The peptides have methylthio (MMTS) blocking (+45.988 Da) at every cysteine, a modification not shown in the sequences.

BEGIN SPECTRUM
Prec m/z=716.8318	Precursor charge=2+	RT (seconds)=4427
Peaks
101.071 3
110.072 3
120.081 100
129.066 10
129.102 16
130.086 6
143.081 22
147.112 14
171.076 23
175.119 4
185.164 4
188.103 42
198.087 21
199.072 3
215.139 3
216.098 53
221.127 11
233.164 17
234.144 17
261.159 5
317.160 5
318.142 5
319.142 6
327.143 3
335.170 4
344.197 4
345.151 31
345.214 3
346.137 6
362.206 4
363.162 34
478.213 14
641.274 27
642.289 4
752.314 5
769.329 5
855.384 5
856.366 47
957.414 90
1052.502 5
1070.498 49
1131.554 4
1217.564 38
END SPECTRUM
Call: NTFLTSQYDQ[Deamidated]SK - 75%; else another sequence or form - 25%
Labelled peaks: Q immonium at 101.07; F immonium at 120.08; y1-H2O at 129.10; y1-NH3 at 130.09; y1 at 147.11; a2 at 188.10; b2-H2O at 198.09; b2-NH3 at 199.07; internal LT at 215.14; b2 at 216.10; internal FL-CO at 233.16; y2 at 234.14; internal FL at 261.16; a3 at 335.17; internal TFL-H2O at 344.20; b3-H2O at 345.15; b3-NH3 at 346.14; internal TFL at 362.21; b3 at 363.16; y4 at 478.21; y5 at 641.27; y6-NH3 at 752.31; y6 at 769.33; y7 at 856.37; y8 at 957.41; y10 at 1217.56

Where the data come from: Material from Saccharomyces cerevisiae was analysed. Conditions of this sample: material: whole cell lysate, affinity pulldown eluate; medium: YPD; time: mid-exponential phase. The proteins were cleaved with trypsin. MS instrument: Q Exactive.